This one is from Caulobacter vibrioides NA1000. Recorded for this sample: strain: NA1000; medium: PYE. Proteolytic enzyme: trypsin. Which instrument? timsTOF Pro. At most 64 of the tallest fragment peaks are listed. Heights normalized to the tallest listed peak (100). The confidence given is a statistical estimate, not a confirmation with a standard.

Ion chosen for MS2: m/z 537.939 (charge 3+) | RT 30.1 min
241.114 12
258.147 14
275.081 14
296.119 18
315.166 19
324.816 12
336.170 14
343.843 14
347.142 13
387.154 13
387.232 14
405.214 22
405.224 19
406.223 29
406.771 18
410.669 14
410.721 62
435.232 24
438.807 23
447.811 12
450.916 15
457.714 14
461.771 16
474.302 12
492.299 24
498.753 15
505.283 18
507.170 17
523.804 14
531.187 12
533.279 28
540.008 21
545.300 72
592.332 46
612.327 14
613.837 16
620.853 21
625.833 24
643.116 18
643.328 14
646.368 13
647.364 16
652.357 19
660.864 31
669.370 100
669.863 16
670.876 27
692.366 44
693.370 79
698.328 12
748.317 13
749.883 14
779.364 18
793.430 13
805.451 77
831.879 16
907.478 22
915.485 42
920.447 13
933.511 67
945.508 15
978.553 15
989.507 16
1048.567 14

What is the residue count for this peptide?
Number of residues: 14.

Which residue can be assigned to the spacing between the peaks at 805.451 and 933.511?
Measured gap 128.060 versus residue mass 128.059: a match to glutamine (Q).

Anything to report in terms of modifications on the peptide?
Yes, this peptide carries carbamidomethylation on C2.

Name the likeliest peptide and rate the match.
NC[Carbamidomethyl]PGHIQIFNVGQK - 0.99

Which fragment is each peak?
m/z 669.370: y12^2+
m/z 805.451: y7
m/z 545.300: y5
m/z 933.511: y8
m/z 592.332: y10^2+
m/z 692.366: y6
m/z 660.864: y12-NH3^2+
m/z 533.279: internal-PGHIQ
m/z 620.853: y11^2+
m/z 315.166: y3-NH3
m/z 405.224: internal-PGHI
m/z 258.147: y2-NH3
m/z 523.804: y9^2+
m/z 612.327: y11-NH3^2+
m/z 275.081: b2
m/z 920.447: b8
m/z 646.368: internal-PGHIQI